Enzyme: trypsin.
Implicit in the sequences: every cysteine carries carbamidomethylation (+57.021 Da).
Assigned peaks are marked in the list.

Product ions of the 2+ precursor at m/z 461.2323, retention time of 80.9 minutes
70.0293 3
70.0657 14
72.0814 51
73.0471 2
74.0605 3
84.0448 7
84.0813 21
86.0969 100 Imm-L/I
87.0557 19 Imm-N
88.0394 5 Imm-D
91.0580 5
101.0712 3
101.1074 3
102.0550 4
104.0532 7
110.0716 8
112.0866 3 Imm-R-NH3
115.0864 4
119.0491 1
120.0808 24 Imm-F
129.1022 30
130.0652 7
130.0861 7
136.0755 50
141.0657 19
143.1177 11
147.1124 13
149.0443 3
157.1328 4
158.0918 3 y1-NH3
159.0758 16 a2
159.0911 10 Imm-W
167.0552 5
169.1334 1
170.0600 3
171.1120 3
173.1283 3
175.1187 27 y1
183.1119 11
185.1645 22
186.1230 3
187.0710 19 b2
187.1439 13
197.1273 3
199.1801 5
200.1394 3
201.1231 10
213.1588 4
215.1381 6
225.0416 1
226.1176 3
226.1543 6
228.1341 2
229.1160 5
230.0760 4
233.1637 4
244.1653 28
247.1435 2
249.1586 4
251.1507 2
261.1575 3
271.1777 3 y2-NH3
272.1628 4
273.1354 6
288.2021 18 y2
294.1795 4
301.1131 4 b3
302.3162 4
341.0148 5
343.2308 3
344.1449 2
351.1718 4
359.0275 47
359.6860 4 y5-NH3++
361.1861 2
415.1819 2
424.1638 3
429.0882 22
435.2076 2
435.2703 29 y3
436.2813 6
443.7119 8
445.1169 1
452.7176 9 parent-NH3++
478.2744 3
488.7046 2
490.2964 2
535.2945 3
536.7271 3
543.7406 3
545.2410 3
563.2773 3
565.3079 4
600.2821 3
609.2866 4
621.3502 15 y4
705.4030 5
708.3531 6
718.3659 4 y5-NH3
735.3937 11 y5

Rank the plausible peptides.
ADNWFLR, 98%